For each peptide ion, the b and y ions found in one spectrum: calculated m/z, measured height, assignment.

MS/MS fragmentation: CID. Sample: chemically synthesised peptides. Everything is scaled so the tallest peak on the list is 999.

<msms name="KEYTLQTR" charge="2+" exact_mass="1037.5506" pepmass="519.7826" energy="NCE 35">
<productMz>175.119 258.145 259.158 276.167 455.735 763.398 864.446 910.463</productMz>
<RelativeIntensity>40 30 50 100 20 929 40 999</RelativeIntensity>
<ion>"y1" "b2" "y4++" "y2" "y7++" "b6" "b7" "y7"</ion>
</msms>

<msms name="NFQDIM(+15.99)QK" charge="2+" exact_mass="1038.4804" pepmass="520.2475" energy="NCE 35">
<productMz>262.119 275.171 389.692 390.177 422.207 463.226 505.204 535.291 618.288 650.318 765.324 778.376 893.382</productMz>
<RelativeIntensity>310 70 130 210 330 340 130 110 130 559 180 999 160</RelativeIntensity>
<ion>"b2" "y2" "y6++" "b3" "y3" "y7++" "b4" "y4" "b5" "y5" "b6" "y6" "b7"</ion>
</msms>

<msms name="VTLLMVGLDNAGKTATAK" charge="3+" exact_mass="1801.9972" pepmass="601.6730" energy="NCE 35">
<productMz>201.123 314.207 427.292 431.243 488.757 545.299 558.332 573.809 623.344 657.400 688.864 714.422 745.406 747.436 793.435 801.948 827.506 852.472</productMz>
<RelativeIntensity>50 30 70 20 60 100 80 370 250 90 390 20 490 10 20 999 10 160</RelativeIntensity>
<ion>"b2" "b3" "b4" "y9++" "y10++" "y11++" "b5" "y12++" "y13++" "b6" "y14++" "b7" "y15++" "y8" "b16++" "y16++" "b8" "y17++"</ion>
</msms>